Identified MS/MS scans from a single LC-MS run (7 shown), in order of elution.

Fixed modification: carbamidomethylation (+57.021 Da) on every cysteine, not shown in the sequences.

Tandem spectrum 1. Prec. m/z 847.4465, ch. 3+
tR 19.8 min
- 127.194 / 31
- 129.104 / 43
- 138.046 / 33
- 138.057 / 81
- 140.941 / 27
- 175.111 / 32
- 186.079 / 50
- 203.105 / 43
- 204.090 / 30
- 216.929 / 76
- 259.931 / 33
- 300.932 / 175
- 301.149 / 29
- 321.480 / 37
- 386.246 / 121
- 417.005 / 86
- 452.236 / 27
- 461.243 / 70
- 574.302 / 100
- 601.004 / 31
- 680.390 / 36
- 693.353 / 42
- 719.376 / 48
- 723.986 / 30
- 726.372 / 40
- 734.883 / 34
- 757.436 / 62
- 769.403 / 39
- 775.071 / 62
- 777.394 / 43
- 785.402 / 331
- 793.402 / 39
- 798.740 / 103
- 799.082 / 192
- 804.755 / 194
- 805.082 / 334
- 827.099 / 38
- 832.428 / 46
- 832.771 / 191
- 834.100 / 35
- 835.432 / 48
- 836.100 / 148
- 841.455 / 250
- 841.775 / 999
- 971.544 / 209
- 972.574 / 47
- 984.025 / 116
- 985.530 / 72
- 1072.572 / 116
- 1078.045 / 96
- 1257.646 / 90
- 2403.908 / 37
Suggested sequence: TTNTRPATKPSQGQSNNTNRPAAK
Conf.: 90%
Formula: C102H174N38O38
Error: +12.8 ppm
From protein: Translation initiation factor IF-2 (infB, A0AAW9JZQ6)
Organism: Carnobacterium maltaromaticum
Marked peaks: 386.246 -> y4 | 757.436 -> y7 | 985.530 -> y9 | 1072.572 -> y10 | 1257.646 -> y12 | 693.353 -> y13 2+ | 785.402 -> y15 2+ | 984.025 -> y19 2+ | 203.105 -> b2 | 574.302 -> b5 | 971.544 -> b9 | 734.883 -> b14 2+ | 835.432 -> b16 2+ | 1078.045 -> b20 2+ | 129.104 -> y1-H2O | 726.372 -> b14-NH3 2+ | 769.403 -> b15-H2O 2+ | 175.111 -> a2 | 841.455 -> p-H2O 3+ | 841.775 -> p-NH3 3+

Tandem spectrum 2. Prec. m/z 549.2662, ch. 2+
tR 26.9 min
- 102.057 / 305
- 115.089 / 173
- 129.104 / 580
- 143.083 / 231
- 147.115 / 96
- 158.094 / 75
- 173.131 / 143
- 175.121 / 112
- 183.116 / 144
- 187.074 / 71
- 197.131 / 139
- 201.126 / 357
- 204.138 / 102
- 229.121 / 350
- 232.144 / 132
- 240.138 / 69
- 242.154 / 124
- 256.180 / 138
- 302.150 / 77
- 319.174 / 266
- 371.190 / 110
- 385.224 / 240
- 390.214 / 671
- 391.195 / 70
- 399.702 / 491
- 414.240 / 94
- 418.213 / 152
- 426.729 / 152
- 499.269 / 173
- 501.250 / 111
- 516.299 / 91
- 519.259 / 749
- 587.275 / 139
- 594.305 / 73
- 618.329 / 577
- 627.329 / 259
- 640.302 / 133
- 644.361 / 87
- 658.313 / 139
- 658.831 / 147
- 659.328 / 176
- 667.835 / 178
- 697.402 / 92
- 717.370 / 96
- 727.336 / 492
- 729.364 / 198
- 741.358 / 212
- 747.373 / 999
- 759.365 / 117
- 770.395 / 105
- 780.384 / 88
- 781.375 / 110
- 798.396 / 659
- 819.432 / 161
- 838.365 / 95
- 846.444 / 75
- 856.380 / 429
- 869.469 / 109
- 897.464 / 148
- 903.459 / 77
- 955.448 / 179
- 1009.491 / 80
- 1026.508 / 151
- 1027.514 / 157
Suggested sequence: AAVESSYADGK
Conf.: 99%
Formula: C46H72N12O19
Error: +12.9 ppm
From protein: 2,3-bisphosphoglycerate-independent phosphoglycerate mutase (gpmI, A0AAW9K1F3)
Organism: Carnobacterium maltaromaticum
Marked peaks: 147.115 -> y1 | 204.138 -> y2 | 640.302 -> y6 | 727.336 -> y7 | 856.380 -> y8 | 955.448 -> y9 | 143.083 -> b2 | 242.154 -> b3 | 129.104 -> y1-H2O | 838.365 -> y8-H2O | 115.089 -> a2 | 102.057 -> E immonium
Another precursor seems to contribute: RVENQNGVEVEASGR, 3+, precursor 548.62. Ions: 175.121 -> y1 | 232.144 -> y2 | 256.180 -> b2 | 319.174 -> y3 | 385.224 -> b3 | 390.214 -> y4 | 499.269 -> b4 | 519.259 -> y5 | 618.329 -> y6 | 627.329 -> b5 | 747.373 -> y7 | 798.396 -> b7 | 846.444 -> y8 | 897.464 -> b8 | 1026.508 -> b9

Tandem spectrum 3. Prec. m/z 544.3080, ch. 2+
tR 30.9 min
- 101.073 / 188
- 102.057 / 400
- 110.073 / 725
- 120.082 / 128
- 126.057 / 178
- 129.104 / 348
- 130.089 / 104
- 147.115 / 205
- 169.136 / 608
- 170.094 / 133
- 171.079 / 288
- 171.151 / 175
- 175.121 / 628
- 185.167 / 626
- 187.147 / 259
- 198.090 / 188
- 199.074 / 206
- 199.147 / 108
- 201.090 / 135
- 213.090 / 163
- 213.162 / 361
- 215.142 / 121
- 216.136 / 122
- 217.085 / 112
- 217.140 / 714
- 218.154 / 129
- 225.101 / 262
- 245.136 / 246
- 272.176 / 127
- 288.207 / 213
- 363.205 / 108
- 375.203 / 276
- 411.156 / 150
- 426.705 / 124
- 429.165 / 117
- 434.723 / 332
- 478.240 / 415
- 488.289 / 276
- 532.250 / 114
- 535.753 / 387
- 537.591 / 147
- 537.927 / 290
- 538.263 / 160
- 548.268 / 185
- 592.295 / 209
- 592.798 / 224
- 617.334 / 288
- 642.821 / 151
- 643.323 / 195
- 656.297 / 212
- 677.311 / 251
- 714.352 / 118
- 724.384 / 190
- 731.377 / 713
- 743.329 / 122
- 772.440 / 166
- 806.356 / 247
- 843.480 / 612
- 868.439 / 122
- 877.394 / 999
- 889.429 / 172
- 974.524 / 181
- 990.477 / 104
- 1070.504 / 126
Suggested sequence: IMANQQALAK
Conf.: 90%
Formula: C46H82N14O14S
Error: +14.6 ppm
From protein: Septum formation initiator family protein (RAK27_04205, A0AAW9JRC5)
Organism: Carnobacterium maltaromaticum
Marked peaks: 147.115 -> y1 | 218.154 -> y2 | 772.440 -> y7 | 843.480 -> y8 | 974.524 -> y9 | 245.136 -> b2 | 129.104 -> y1-H2O | 130.089 -> y1-NH3 | 217.140 -> a2 | 101.073 -> Q immonium

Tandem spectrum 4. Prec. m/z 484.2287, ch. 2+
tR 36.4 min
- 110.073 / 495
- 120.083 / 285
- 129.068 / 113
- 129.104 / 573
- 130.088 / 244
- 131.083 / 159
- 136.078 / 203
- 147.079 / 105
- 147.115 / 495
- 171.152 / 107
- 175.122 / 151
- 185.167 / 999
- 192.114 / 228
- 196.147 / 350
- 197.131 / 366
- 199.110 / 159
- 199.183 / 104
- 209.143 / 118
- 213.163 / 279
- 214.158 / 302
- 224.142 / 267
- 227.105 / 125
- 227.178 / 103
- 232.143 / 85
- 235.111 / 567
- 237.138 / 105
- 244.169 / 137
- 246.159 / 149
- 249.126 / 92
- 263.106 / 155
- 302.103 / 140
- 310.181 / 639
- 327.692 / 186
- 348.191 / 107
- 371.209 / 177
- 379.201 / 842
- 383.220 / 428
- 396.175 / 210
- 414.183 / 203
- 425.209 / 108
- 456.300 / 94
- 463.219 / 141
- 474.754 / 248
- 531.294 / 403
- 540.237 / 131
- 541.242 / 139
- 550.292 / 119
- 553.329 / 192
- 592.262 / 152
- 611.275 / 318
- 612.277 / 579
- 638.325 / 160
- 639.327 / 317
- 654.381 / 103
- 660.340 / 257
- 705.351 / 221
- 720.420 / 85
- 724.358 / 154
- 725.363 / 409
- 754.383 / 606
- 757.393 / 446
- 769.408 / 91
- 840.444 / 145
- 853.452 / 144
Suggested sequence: DFLESNDK
Conf.: 90%
Formula: C41H62N10O17
Error: +13.8 ppm
From protein: Alpha/beta hydrolase (RAK27_16000, A0AAW9K2T4)
Organism: Carnobacterium maltaromaticum
Marked peaks: 147.115 -> y1 | 463.219 -> y4 | 705.351 -> y6 | 263.106 -> b2 | 129.104 -> y1-H2O | 130.088 -> y1-NH3 | 235.111 -> a2 | 120.083 -> F immonium
Another precursor seems to contribute: QLIADDYK, 2+, precursor 483.26. Ions: 310.181 -> y2 | 425.209 -> y3 | 540.237 -> y4 | 611.275 -> y5 | 724.358 -> y6

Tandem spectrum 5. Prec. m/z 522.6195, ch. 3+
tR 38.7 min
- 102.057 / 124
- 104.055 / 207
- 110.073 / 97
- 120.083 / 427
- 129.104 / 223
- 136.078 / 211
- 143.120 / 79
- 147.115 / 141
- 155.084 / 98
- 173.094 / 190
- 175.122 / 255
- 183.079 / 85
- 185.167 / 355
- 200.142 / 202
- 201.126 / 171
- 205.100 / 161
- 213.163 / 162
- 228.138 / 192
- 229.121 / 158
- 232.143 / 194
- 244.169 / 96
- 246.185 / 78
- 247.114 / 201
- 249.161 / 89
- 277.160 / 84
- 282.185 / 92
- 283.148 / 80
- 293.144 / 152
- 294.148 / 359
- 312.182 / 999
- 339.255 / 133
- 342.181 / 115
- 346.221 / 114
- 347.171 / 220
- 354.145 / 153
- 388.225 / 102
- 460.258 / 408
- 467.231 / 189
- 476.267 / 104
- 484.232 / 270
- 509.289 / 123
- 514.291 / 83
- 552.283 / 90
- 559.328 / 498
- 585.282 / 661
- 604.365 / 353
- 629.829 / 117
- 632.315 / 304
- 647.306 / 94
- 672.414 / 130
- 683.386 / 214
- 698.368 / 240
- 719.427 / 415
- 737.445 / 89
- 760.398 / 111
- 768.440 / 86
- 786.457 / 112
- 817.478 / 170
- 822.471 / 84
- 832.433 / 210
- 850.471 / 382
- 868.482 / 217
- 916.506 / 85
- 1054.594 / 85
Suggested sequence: EAGIRPIMITGDHR
Conf.: 99%
Formula: C66H112N22O20S
Error: +14.2 ppm
From protein: P-type Ca(2+) transporter (RAK27_10050, A0AAW9K9P9)
Organism: Carnobacterium maltaromaticum
Marked peaks: 175.122 -> y1 | 312.182 -> y2 | 484.232 -> y4 | 585.282 -> y5 | 293.144 -> y5 2+ | 698.368 -> y6 | 683.386 -> y12 2+ | 737.445 -> b7 | 868.482 -> b8 | 183.079 -> b2-H2O | 509.289 -> b5-H2O | 719.427 -> b7-H2O | 850.471 -> b8-H2O | 102.057 -> a1 | 173.094 -> a2 | 104.055 -> M immonium | 110.073 -> H immonium

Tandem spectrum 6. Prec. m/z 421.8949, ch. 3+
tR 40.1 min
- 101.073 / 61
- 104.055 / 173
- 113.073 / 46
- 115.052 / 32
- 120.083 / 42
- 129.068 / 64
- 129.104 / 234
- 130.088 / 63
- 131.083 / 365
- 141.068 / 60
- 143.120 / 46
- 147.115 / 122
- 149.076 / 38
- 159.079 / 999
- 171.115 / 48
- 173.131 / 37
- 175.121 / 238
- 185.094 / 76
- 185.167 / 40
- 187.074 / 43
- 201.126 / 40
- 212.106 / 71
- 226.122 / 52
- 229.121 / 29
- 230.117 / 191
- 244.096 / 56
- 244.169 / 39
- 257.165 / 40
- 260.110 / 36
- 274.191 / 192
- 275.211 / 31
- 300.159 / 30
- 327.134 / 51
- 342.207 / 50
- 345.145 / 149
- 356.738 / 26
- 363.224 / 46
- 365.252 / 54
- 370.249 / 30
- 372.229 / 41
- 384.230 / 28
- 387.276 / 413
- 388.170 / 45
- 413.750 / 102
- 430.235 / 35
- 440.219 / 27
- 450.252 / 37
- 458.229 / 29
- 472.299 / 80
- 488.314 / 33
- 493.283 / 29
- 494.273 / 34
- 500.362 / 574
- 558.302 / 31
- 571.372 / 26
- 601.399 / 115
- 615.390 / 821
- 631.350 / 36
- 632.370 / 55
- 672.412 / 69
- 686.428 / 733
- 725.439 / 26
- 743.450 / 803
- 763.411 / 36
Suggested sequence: MQQLMDELKK
Conf.: 90%
Formula: C53H94N14O17S2
Error: +21.0 ppm
Marked peaks: 147.115 -> y1 | 275.211 -> y2 | 632.370 -> y5 | 763.411 -> y6 | 260.110 -> b2 | 388.170 -> b3 | 129.104 -> y1-H2O | 130.088 -> y1-NH3 | 430.235 -> y7-NH3 2+ | 494.273 -> y8-NH3 2+ | 558.302 -> y9-NH3 2+ | 101.073 -> Q immonium | 104.055 -> M immonium
Another precursor seems to contribute: TGADLLVR, 2+, precursor 422.75. Ions: 159.079 -> b2 | 175.121 -> y1 | 230.117 -> b3 | 274.191 -> y2 | 345.145 -> b4 | 387.276 -> y3 | 458.229 -> b5 | 500.362 -> y4 | 615.390 -> y5 | 686.428 -> y6 | 743.450 -> y7

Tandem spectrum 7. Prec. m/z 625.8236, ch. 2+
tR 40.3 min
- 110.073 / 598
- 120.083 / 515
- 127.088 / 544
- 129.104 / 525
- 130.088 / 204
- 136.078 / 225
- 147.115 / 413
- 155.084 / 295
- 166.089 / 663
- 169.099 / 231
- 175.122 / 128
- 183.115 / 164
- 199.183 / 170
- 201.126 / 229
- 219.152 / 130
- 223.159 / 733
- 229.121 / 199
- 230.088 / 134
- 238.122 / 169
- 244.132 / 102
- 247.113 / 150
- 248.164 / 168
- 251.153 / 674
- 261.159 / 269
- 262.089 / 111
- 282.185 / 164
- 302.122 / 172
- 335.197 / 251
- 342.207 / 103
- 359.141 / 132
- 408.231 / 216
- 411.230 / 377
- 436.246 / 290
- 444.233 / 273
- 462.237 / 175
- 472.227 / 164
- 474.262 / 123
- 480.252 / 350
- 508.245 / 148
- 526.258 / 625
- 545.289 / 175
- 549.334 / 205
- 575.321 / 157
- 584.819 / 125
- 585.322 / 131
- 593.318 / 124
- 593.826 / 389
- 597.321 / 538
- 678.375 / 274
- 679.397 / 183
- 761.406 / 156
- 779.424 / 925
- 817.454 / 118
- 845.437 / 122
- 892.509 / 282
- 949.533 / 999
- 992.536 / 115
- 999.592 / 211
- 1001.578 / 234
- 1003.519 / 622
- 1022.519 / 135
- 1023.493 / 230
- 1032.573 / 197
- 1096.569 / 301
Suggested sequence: GPM(+15.99)GLTELTSTK
Conf.: 90%
Formula: C52H91N13O20S
Error: +8.2 ppm
From protein: Gamma-glutamyl phosphate reductase (proA, A0AAW9JQR3)
Organism: Carnobacterium maltaromaticum
Marked peaks: 147.115 -> y1 | 248.164 -> y2 | 335.197 -> y3 | 436.246 -> y4 | 549.334 -> y5 | 678.375 -> y6 | 779.424 -> y7 | 892.509 -> y8 | 949.533 -> y9 | 1096.569 -> y10 | 597.321 -> y11 2+ | 155.084 -> b2 | 302.122 -> b3 | 359.141 -> b4 | 472.227 -> b5 | 129.104 -> y1-H2O | 130.088 -> y1-NH3 | 761.406 -> y7-H2O | 1032.573 -> y10-CH4SO | 238.122 -> b3-CH4SO | 408.231 -> b5-CH4SO | 127.088 -> a2 | 444.233 -> a5 | 593.826 -> p-CH4SO 2+

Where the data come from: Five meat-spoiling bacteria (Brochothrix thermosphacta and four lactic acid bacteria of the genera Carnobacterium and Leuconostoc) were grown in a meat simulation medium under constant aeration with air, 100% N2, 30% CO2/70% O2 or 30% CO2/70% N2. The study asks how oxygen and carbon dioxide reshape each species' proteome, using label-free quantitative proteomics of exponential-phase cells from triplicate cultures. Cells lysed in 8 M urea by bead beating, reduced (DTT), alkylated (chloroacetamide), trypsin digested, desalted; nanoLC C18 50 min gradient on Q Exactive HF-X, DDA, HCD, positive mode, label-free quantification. Experimental condition: material: bacterial cells; medium: meat simulation medium; time: exponential growth phase. Enzyme used for proteolysis: trypsin. Instrument: Q Exactive HF-X (fragmentation by HCD).